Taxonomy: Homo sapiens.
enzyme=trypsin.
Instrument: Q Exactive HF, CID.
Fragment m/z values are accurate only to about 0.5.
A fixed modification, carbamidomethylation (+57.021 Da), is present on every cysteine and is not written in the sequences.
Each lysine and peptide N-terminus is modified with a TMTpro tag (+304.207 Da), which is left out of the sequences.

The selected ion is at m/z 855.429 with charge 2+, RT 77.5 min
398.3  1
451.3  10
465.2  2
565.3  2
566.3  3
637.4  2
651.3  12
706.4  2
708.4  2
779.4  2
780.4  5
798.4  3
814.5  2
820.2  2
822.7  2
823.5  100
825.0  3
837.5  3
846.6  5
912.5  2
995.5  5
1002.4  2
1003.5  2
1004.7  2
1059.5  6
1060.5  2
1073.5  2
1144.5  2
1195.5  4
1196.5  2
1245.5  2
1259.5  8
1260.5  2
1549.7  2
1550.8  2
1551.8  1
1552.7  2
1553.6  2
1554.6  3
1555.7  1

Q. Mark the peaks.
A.
m/z 451.3: y1
m/z 566.3: y2
m/z 708.4: y4
m/z 1059.5: y7
m/z 465.2: b1
m/z 651.3: b3
m/z 798.4: b4
m/z 1002.4: b6
m/z 1073.5: b7
m/z 1144.5: b8
m/z 1259.5: b9
m/z 780.4: b4-H2O
m/z 846.6: precursor-H2O++
m/z 1003.5: b6 iso1
m/z 1060.5: y7 iso1
m/z 1260.5: b9 iso1

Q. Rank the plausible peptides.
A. CADFGM[+15.9949]AADK
Match confidence: almost certain, 99%